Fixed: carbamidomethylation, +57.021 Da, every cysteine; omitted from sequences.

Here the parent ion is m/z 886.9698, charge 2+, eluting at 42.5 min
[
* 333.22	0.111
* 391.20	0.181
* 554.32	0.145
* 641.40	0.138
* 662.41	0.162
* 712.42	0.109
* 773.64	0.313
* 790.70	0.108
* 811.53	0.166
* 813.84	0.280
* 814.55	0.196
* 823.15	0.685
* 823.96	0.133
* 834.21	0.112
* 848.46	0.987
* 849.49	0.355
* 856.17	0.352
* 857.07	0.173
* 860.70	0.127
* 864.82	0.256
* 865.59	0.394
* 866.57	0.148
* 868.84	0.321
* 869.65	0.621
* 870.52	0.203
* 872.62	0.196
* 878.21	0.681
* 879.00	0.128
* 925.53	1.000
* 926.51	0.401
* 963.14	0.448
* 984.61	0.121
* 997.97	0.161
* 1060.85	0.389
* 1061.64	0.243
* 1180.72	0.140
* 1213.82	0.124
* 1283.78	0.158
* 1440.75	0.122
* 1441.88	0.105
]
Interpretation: VQYVAEGSKPVWLFK and a sodium ion in place of a proton (+21.982 Da), position not fixed by the fragments, probability 90%
Source protein: Uncharacterized protein (Tb07.13M20.420, Q57YA9) | Protein positions: 115-129 | Species: Trypanosoma brucei | Observed mass: 1771.925 Da
Fragment matches: 391.20 b3; 712.42 b6; 773.64 y13^2; 856.17 b8; 857.07 b8 13C; 878.21 precursor-18^2; 984.61 b9; 1180.72 b11; 1283.78 y11

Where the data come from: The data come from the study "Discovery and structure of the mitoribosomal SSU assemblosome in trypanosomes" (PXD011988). Sampled organism(s): Trypanosoma brucei brucei TREU927. Reduction (TCEP), alkylation (iodoacetamide), Lys-C and trypsin digestion, Sep-Pak tC18 cleanup; LC-MS/MS on LTQ Orbitrap Elite, 120,000 resolution MS1, ion trap fragmentation. Protein digestion was performed with trypsin. Measurements were performed with LTQ Orbitrap Elite as the instrument. Fragment tolerance: 0.5 m/z.